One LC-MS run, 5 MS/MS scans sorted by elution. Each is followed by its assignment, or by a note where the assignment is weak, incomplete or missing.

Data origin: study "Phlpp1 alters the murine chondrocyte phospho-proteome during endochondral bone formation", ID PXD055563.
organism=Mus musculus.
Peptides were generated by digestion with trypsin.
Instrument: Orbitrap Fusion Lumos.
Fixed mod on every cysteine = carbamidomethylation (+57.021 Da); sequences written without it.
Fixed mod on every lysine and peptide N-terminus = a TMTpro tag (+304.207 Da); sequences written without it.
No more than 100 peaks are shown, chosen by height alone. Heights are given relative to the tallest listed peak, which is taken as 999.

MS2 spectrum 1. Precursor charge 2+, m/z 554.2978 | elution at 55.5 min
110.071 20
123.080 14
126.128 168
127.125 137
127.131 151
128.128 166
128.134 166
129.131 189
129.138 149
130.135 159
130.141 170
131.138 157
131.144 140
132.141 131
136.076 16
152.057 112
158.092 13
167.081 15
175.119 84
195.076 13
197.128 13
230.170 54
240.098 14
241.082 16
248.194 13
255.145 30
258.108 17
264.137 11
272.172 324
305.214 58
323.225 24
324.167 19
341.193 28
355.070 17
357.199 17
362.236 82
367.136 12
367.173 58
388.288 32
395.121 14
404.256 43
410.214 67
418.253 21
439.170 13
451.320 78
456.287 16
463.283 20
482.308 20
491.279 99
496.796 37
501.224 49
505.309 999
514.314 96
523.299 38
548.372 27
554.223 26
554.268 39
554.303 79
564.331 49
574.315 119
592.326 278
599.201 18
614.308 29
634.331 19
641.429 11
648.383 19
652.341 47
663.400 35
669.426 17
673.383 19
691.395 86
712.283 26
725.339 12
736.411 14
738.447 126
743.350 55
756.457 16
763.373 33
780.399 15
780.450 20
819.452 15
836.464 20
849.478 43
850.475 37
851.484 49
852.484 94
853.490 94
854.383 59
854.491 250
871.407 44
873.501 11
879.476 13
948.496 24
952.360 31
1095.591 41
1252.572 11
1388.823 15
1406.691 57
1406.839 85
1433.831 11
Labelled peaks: y1+ at 175.12, y2+ at 272.17, y3+ at 439.17, b1+ at 362.24, b4+ at 669.43, y1-NH3+ at 158.09, y2-NH3+ at 255.15, y3-H3PO4+ at 341.19, y6-H3PO4+ at 648.38, b5-H3PO4+ at 738.45, a4+ at 641.43, precursor-H3PO4++ at 505.31, whole tag at 305.21, reporter ion at 126.13, reporter ion at 127.13, reporter ion at 127.13, reporter ion at 128.13, reporter ion at 128.13, reporter ion at 129.13, reporter ion at 129.14, reporter ion at 130.14, reporter ion at 130.14, reporter ion at 131.14, reporter ion at 131.14, reporter ion at 132.14
Proposed sequence: GPPLS[+79.9663]PR (0.98)
PTMs: phosphorylation on S5
Error: +0.0 ppm
Source protein: Queuosine 5'-phosphate N-glycosylase/hydrolase (QNG1, G3X8U3)
Protein positions: 2-8
Order not fixed by the main ion series: P2-L4

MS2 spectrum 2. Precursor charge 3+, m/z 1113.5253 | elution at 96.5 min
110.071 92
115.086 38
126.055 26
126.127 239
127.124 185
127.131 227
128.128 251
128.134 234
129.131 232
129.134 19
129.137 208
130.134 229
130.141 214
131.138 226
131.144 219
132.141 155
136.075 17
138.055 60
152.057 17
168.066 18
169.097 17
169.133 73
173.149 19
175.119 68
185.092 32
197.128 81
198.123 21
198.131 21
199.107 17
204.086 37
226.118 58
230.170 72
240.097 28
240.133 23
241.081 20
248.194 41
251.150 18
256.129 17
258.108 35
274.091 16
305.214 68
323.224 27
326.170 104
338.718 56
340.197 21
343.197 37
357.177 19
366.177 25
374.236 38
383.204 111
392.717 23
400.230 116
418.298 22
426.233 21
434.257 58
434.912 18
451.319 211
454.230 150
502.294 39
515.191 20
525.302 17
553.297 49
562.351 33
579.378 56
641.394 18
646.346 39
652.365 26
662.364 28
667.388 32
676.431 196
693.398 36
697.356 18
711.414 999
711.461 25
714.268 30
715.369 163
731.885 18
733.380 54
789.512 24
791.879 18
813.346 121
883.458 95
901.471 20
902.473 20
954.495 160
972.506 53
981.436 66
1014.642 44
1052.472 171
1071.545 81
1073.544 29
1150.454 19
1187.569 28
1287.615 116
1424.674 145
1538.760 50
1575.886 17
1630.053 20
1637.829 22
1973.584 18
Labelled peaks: y1+ at 175.12, y3+ at 400.23, y6+ at 711.41, y8+ at 883.46, y10+ at 1071.55, y12+ at 1287.62, y13+ at 1424.67, b8+ at 1150.45, y3-NH3+ at 383.20, y6-H2O+ at 693.40, b2-H3PO4+ at 502.29, b4-H3PO4+ at 646.35, b5-H3PO4+ at 813.35, b7-H3PO4+ at 981.44, b8-H3PO4+ at 1052.47, int. PA at 169.10, int. PV-CO at 169.13, int. PV at 197.13, int. PQ-CO at 198.12, int. PT at 199.11, int. PQ at 226.12, int. EQ-H2O at 240.10, int. PAA at 240.13, int. IH at 251.15, int. EQ at 258.11, int. PVE at 326.17, int. VEQ at 357.18, int. PVEQ at 454.23, int. PVEQV at 553.30, int. PVEQVV at 652.37, H immonium at 110.07, whole tag at 305.21, reporter ion at 126.13, reporter ion at 127.12, reporter ion at 127.13, reporter ion at 128.13, reporter ion at 128.13, reporter ion at 129.13, reporter ion at 129.13, reporter ion at 129.14, reporter ion at 130.13, reporter ion at 130.14, reporter ion at 131.14, reporter ion at 131.14, reporter ion at 132.14, int. PV iso1 at 198.13
Proposed sequence: S[+79.9663]QSGS[+79.9663]PAAPVEQVVIHTDTSGDPTLPQR (0.65); or SQS[+79.9663]GS[+79.9663]PAAPVEQVVIHTDTSGDPTLPQR (0.25)
These differ only in where the modification sits.
Source protein: Mediator of DNA damage checkpoint protein 1 (Mdc1, Q5PSV9)
Protein positions: 591-618

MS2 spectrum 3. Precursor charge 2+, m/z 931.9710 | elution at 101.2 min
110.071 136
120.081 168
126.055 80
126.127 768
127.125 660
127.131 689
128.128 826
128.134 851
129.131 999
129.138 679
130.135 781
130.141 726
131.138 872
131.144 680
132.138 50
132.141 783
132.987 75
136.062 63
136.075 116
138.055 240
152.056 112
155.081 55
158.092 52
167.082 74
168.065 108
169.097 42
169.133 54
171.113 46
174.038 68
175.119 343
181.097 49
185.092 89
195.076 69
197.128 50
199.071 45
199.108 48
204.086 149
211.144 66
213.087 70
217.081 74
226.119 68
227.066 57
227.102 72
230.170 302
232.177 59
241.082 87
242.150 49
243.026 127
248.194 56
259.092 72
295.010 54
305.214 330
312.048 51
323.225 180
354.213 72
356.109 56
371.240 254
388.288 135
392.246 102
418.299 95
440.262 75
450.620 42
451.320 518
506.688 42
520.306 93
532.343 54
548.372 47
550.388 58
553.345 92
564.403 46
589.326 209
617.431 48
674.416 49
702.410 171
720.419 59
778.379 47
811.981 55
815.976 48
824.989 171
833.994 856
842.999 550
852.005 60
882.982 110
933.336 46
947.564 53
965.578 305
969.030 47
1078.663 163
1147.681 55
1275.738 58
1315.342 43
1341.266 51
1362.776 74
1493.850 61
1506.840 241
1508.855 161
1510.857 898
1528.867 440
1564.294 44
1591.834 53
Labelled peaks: y1+ at 175.12, y3+ at 371.24, b1+ at 392.25, b2+ at 520.31, y1-NH3+ at 158.09, y3-NH3+ at 354.21, y4-H3PO4+ at 440.26, y5-H3PO4+ at 553.35, y9-H3PO4+ at 965.58, y10-H3PO4+ at 1078.66, b3-H3PO4+ at 589.33, b4-H3PO4+ at 702.41, precursor-H3PO4++ at 882.98, whole tag at 305.21, reporter ion at 126.13, reporter ion at 127.13, reporter ion at 127.13, reporter ion at 128.13, reporter ion at 128.13, reporter ion at 129.13, reporter ion at 129.14, reporter ion at 130.14, reporter ion at 130.14, reporter ion at 131.14, reporter ion at 131.14, reporter ion at 132.14, reporter ion at 132.14
Proposed sequence: SQS[+79.9663]LPTTLLS[+79.9663]PVR (0.95)
PTMs: phosphorylation on S3 and phosphorylation on S10
Error: -0.1 ppm
Source protein: Protein ITPRID2 (Itprid2, Q922B9)
Protein positions: 736-748
Order not fixed by the main ion series: S3-S10, P11-V12

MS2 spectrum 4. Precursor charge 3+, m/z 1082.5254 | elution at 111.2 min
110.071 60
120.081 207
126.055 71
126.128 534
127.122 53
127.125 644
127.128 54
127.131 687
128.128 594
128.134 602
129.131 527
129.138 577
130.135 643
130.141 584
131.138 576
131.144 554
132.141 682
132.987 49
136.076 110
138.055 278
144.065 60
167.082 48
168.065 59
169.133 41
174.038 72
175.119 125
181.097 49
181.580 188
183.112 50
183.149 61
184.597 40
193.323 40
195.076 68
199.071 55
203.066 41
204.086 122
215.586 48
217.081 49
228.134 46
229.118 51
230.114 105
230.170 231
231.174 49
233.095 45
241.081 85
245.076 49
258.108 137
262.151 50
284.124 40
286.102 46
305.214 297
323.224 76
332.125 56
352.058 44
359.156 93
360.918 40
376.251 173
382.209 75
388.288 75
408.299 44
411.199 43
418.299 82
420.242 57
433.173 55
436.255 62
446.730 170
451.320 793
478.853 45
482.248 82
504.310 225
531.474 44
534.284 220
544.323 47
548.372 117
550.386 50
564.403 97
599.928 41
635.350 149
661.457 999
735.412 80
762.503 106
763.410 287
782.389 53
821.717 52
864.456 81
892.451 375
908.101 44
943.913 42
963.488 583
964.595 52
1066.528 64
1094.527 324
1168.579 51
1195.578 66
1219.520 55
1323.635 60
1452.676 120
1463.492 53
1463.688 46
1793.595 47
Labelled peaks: y1+ at 451.32, y2+ at 564.40, y3+ at 661.46, y4+ at 762.50, y6+ at 964.60, b1+ at 376.25, b2+ at 504.31, b3+ at 635.35, b4+ at 763.41, b5+ at 892.45, b6+ at 963.49, b7+ at 1094.53, b8+ at 1195.58, b9+ at 1323.64, b10+ at 1452.68, a4+ at 735.41, a5+ at 864.46, a7+ at 1066.53, int. DT-H2O at 199.07, int. SD at 203.07, int. DT at 217.08, int. EV at 229.12, int. TQ at 230.11, int. MT at 233.10, int. QE at 258.11, int. EAM at 332.13, int. TQE at 359.16, int. EAMT at 433.17, F immonium at 120.08, whole tag at 305.21, reporter ion at 126.13, reporter ion at 127.12, reporter ion at 127.13, reporter ion at 127.13, reporter ion at 127.13, reporter ion at 128.13, reporter ion at 128.13, reporter ion at 129.13, reporter ion at 129.14, reporter ion at 130.14, reporter ion at 130.14, reporter ion at 131.14, reporter ion at 131.14, reporter ion at 132.14
Proposed sequence: AQMQEAMTQEVSDVFS[+79.9663]DTTTPIK (0.65); or AQMQEAMTQEVS[+79.9663]DVFSDTTTPIK (0.30)
These differ only in where the modification sits.
Source protein: Vinculin (Vcl, Q64727)
Protein positions: 585-607

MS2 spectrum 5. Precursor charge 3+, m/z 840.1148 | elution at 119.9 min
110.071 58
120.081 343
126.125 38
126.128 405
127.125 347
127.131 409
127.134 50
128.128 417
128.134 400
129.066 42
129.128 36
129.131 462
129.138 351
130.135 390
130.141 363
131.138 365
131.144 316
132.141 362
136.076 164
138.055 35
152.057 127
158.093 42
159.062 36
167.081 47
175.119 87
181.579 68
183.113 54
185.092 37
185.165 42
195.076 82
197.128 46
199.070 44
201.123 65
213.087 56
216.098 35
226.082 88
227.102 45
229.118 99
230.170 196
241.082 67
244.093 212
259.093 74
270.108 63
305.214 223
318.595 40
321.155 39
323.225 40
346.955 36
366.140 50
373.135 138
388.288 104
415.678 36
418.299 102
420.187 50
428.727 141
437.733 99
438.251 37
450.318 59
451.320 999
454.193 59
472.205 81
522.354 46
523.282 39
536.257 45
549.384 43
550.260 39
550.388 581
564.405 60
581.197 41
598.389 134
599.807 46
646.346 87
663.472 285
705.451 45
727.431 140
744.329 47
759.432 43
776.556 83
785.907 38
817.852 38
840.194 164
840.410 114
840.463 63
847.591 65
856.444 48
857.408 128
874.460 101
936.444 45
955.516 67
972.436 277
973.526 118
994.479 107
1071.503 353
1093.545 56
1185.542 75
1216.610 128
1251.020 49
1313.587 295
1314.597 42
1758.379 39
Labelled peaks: y1+ at 451.32, y2+ at 550.39, y3+ at 663.47, y4+ at 776.56, y5+ at 847.59, b4+ at 744.33, b5+ at 857.41, b6+ at 972.44, b7+ at 1071.50, b8+ at 1185.54, b4-H3PO4+ at 646.35, b5-H3PO4+ at 759.43, b6-H3PO4+ at 874.46, b7-H3PO4+ at 973.53, b9-H3PO4+ at 1216.61, int. NEE at 373.14, int. VNEE at 472.21, whole tag at 305.21, reporter ion at 126.13, reporter ion at 126.13, reporter ion at 127.13, reporter ion at 127.13, reporter ion at 127.13, reporter ion at 128.13, reporter ion at 128.13, reporter ion at 129.13, reporter ion at 129.13, reporter ion at 129.14, reporter ion at 130.14, reporter ion at 130.14, reporter ion at 131.14, reporter ion at 131.14, reporter ion at 132.14
Proposed sequence: GSS[+79.9663]QLDVNEEVEALIVK (0.60); or GS[+79.9663]SQLDVNEEVEALIVK (0.35)
These differ only in where the modification sits.
Source protein: Multidrug resistance-associated protein 1 (Abcc1, O35379)
Protein positions: 288-304